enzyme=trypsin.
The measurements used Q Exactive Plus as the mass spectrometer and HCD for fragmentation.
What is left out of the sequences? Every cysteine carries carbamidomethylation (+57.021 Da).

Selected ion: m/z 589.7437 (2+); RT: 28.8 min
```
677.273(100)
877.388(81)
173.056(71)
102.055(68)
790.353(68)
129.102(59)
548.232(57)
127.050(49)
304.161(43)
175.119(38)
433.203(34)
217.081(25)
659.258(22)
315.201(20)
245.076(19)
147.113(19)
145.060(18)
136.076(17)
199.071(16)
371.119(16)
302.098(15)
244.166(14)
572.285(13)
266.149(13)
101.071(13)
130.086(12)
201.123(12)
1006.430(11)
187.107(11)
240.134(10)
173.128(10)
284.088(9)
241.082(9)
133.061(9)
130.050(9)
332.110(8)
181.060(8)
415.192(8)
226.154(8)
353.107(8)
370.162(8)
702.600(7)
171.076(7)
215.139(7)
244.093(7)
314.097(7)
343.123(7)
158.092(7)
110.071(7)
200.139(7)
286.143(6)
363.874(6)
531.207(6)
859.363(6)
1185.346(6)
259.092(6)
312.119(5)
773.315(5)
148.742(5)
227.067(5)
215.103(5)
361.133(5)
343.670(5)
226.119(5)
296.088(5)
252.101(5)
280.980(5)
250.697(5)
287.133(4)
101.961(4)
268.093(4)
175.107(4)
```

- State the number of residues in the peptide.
  Residue count: 10.

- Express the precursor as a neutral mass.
  1177.473 Da. Working: subtract the proton mass 1.00728 from the m/z, then multiply by 2.

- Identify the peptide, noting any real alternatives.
  GDESLEDEER (prob. 99%)

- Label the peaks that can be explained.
  102.055 imm. E, 145.060 a2, 158.092 y1-17, 173.056 b2, 173.128 internal SL-28, 175.119 y1, 199.071 internal ES-18, 201.123 internal SL, 217.081 internal ES, 227.067 internal DE-18, 241.082 internal EE-18, 245.076 internal DE, 259.092 internal EE, 284.088 b3-18, 287.133 y2-17, 302.098 b3, 304.161 y2, 314.097 internal DES-18, 332.110 internal DES, 371.119 b4-18, 415.192 y3-18, 433.203 y3, 531.207 y4-17, 548.232 y4, 659.258 y5-18, 677.273 y5, 790.353 y6, 877.388 y7, 1006.430 y8

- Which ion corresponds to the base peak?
  m/z 677.273: y5, the last 5 residues (EDEER), charge 1+.

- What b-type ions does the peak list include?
  b2 and b3.

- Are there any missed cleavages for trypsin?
  None were missed.

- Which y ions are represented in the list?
  y1, y2, y3, y4, y5, y6, y7 and y8.